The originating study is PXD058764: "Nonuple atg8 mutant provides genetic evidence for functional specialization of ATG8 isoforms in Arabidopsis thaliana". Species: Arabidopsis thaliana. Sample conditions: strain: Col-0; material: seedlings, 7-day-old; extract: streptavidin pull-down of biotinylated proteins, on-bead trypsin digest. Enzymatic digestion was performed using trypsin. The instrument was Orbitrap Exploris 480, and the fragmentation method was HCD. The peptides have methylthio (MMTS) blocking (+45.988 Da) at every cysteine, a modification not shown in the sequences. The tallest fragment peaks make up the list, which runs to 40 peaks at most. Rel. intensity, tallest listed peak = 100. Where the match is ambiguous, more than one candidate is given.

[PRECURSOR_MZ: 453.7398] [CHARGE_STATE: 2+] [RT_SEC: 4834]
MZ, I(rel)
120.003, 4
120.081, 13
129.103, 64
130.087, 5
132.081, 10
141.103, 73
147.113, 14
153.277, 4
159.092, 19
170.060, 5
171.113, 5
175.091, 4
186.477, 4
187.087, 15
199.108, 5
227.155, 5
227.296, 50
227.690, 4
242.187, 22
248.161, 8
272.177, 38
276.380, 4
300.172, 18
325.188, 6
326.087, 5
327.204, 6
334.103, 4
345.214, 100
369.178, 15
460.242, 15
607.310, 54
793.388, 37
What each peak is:
- imm F, 120.081
- y1-H2O, 129.103
- y1-NH3, 130.087
- y1, 147.113
- imm W, 159.092
- internal PT-CO, 171.113
- internal PT, 199.108
- y2, 248.161
- a2, 272.177
- b2, 300.172
- y3-H2O, 327.204
- y3, 345.214
- y4, 460.242
- y5, 607.310
- y6, 793.388
Assignment: LWFDPTK (0.99)
Precursor mass error: +0.4 ppm
Cleavages seen: 6 of 6
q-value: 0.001
Neutral mass: 905.465 Da
Order not shown by the fragments: none